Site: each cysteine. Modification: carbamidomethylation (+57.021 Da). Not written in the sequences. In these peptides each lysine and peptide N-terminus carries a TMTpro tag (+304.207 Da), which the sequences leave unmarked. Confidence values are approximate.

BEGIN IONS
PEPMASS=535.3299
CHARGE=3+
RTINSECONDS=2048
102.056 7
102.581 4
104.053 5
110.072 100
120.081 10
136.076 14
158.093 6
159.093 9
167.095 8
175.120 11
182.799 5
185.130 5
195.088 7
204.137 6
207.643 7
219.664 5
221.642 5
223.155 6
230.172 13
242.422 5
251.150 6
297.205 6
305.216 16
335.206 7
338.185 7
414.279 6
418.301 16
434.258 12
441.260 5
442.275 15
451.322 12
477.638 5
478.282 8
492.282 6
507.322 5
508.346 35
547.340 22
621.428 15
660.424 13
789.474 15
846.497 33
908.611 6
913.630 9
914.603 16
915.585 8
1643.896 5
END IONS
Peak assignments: [(451.322, "y1"), (508.346, "y2"), (621.428, "y3"), (418.301, "b1"), (547.340, "b2"), (660.424, "b3"), (789.474, "b4"), (846.497, "b5"), (492.282, "b6++"), (167.095, "internal GH-CO"), (195.088, "internal GH"), (223.155, "internal HI-CO"), (251.150, "internal HI"), (102.056, "Imm-E"), (110.072, "Imm-H"), (305.216, "tag ion")]
Putative IDs:
1) LELEGHIGK (99%)
Formula: C60[13C]14H124N14[15N]4O20
Precursor error: +5.5 ppm
Bond coverage: 8 of 8
Order not shown by the fragments: none

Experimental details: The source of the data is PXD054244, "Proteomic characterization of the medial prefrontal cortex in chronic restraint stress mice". Sample origin: Mus musculus. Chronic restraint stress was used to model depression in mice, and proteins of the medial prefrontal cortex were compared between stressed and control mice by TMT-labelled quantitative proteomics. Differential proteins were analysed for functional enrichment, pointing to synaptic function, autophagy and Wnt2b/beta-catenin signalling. Recorded for this sample: material: medial prefrontal cortex. The digestion used trypsin. Instrument used: Orbitrap Fusion Lumos.